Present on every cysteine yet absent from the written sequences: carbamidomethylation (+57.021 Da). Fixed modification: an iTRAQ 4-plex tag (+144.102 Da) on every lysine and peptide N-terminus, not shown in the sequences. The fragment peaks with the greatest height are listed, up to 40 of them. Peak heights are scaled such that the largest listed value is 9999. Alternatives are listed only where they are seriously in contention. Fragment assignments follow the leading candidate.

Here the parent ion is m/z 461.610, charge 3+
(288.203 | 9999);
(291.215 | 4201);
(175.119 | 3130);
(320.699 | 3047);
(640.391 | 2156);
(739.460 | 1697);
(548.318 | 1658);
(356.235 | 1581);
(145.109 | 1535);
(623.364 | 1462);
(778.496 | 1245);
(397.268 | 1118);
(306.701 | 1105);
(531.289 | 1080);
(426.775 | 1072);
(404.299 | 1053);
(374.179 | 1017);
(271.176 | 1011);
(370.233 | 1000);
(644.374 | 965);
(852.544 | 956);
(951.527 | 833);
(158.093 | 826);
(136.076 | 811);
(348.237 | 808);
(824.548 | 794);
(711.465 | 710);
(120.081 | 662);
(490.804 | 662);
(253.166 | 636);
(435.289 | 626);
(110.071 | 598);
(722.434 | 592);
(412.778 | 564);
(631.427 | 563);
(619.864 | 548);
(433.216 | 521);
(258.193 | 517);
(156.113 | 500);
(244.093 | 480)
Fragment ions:
288.203 → y2
175.119 → y1
320.699 → b4^2
640.391 → b4
739.460 → b5
548.318 → b8^2
145.109 → intact tag
623.364 → b4-NH3
397.268 → b2-NH3
531.289 → y4
426.775 → b6^2
271.176 → y2-NH3
370.233 → b5^2
644.374 → y5
852.544 → b6
951.527 → y8-H2O
158.093 → y1-NH3
824.548 → a6
711.465 → a5
490.804 → b7^2
722.434 → b5-NH3
258.193 → b1
244.093 → internal QD
Matches: {"LRPEVLQDLR": "high, 90%"}
Molecular formula: C58[13C]3H107N18[15N]O17 | Theoretical neutral mass: 1381.8163 Da | Share of listed intensity explained: 69% | Cleavages seen: 7 of 9 | Protein: Hippocalcin-like protein 1 (Hpcal1, P62748) | Species: Mus musculus | Precursor neutral mass: 1381.808 Da | Order not fixed by the main ion series: R2-E4

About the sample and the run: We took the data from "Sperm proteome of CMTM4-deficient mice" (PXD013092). The biological source of the sample is Mus musculus. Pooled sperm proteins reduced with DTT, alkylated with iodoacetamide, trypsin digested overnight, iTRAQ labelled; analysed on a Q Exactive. Conditions of this sample: material: sperm; itraq mix: Cmtm4 knockout and wild type. Protease for the digest: trypsin. Source instrument: Q Exactive.